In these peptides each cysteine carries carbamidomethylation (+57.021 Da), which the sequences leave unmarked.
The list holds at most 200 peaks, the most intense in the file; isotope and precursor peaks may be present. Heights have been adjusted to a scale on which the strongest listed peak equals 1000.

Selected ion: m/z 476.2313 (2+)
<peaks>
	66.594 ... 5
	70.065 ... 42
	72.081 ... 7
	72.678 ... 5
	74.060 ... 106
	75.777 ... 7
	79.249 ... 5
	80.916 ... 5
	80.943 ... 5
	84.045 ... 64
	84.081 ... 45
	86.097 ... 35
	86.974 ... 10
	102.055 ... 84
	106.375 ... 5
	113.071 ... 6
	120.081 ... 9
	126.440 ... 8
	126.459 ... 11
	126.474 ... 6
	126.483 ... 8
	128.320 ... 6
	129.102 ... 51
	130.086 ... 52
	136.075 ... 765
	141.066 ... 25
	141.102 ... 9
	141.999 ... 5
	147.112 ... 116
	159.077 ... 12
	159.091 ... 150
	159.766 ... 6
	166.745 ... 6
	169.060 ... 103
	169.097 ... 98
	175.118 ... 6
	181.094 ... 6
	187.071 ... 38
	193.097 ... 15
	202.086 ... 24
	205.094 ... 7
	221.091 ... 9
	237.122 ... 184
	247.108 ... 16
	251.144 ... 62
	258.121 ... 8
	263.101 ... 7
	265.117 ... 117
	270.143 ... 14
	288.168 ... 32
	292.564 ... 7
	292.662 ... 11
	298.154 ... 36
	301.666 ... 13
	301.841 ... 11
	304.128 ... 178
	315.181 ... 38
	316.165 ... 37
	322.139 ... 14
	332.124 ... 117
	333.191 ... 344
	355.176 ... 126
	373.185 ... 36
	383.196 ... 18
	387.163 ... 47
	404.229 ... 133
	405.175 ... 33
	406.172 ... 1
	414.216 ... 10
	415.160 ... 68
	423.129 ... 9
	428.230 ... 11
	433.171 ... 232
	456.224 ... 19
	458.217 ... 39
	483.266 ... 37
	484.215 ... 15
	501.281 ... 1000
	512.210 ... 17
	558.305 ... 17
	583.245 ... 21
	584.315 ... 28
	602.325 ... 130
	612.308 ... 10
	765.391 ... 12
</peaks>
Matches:
1) EGYTPAWK 99%
Molecular formula: C45H62N10O13
Precursor error: -1.8 ppm
Bonds covered: 6 of 7
Precursor neutral mass: 950.448 Da
Order not shown by the fragments: E1-G2
Assignments: imm(P) 70.065, imm(T) 74.060, imm(E-H2O) 84.045, imm(K-NH3) 84.081, a1 102.055, y1-H2O 129.102, y1-NH3 130.086, imm(Y) 136.075, internal-PA-CO 141.102, y1 147.112, a2 159.077, imm(W) 159.091, b2-H2O 169.060, internal-PA 169.097, b2 187.071, internal-GY-CO 193.097, internal-GY 221.091, internal-YT-CO 237.122, internal-YT-H2O 247.108, y4++ 251.144, internal-AW 258.121, internal-YT 265.117, internal-TPA 270.143, y5-H2O++ 292.662, y5++ 301.666, y2-H2O 315.181, y2-NH3 316.165, a3 322.139, b3-H2O 332.124, y2 333.191, internal-PAW 355.176, y6++ 383.196, y3 404.229, b4-H2O 433.171, internal-TPAW 456.224, y4 501.281, y5-H2O 584.315, y5 602.325, y6 765.391

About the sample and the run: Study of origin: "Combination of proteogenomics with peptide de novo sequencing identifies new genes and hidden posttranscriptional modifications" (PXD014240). Sample organism: Sordaria macrospora. Sample details: strain: R19027 (wild type); genotype: wild type; genome: PRJNA391581; material: mycelium; time: 7 days; medium: BMM liquid medium; method: trypsin digestion, pH 8. Proteolysis: trypsin.